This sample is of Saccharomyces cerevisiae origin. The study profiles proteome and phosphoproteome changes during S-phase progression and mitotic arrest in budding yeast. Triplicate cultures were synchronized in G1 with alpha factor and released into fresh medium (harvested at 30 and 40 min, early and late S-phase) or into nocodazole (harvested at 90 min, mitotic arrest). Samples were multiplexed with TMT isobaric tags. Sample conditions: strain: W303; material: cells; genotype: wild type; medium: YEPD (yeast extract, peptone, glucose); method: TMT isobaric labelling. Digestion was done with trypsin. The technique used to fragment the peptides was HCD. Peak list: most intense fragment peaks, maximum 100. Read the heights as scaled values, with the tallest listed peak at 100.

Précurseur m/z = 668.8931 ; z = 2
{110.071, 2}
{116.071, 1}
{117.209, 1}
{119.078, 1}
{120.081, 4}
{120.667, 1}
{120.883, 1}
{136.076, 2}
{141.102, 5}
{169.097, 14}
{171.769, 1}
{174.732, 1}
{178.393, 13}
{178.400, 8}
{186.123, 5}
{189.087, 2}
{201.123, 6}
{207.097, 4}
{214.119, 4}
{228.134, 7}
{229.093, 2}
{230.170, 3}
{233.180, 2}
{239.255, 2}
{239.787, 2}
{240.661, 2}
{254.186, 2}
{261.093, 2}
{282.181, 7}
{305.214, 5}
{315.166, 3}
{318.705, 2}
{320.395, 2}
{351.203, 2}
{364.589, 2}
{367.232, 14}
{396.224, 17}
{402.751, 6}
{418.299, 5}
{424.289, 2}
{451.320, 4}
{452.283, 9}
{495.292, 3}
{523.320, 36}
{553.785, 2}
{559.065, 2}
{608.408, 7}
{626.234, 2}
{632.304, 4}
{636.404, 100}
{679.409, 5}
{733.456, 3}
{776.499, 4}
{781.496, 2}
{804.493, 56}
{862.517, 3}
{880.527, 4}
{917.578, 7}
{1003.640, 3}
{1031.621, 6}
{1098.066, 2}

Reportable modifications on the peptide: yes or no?
Yes, a TMTpro tag on the N-terminus.

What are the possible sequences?
[TMTpro]-FAIPAINVTS
Confidence in the match: firm, 99%

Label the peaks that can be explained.
120.08 F immonium, 141.10 internal PA-CO, 169.10 internal PA, 186.12 internal NV-CO, 189.09 y_2-H2O, 201.12 internal VT, 207.10 y_2, 214.12 internal NV, 228.13 internal IN, 282.18 internal AIP, 305.21 tag ion, 315.17 internal NVT, 396.22 internal PAIN, 424.29 a_1, 452.28 b_1, 495.29 internal PAINV, 523.32 b_2, 608.41 a_3, 636.40 b_3, 733.46 b_4, 776.50 a_5, 804.49 b_5, 917.58 b_6, 1031.62 b_7

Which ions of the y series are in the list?
y2.

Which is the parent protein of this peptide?
Fructose-bisphosphate aldolase (FBA1, P14540), residues 31 to 40.

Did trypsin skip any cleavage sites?
The peptide contains none.